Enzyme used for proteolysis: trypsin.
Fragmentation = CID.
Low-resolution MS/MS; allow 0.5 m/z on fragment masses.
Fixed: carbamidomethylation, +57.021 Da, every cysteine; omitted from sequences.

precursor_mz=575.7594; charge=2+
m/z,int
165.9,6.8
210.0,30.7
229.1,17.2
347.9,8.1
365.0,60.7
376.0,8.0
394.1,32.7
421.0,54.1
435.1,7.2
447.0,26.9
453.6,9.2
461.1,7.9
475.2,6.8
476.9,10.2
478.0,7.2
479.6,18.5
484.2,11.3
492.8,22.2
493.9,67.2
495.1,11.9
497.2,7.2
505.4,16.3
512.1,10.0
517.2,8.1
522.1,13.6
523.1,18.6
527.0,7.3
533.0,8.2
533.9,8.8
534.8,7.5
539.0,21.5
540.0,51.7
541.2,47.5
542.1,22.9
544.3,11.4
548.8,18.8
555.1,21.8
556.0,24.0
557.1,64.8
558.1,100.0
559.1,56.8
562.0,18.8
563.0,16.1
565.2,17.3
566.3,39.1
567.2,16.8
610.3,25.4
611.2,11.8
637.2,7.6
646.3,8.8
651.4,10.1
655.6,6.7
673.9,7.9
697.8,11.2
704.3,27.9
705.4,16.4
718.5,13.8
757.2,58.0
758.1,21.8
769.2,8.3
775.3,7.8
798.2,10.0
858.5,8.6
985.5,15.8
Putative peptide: DTMVYFDLF
How sure: firm
Competing matches: -
Molecular formula: C55H75N9O16S
Calculated monoisotopic mass: 1149.5052 Da
Precursor error: -0.9 ppm
Share of listed intensity explained: 27%
Cleavages seen: 5 of 8
Neutral mass: 1149.504 Da
Fragment annotation: {"165.9": "y1", "394.1": "y3", "541.2": "y4", "704.3": "y5", "347.9": "b3", "447.0": "b4", "610.3": "b5", "757.2": "b6", "985.5": "b8", "566.3": "precursor-H2O 2+", "542.1": "y4 13C", "611.2": "b5 13C", "705.4": "y5 13C", "758.1": "b6 13C"}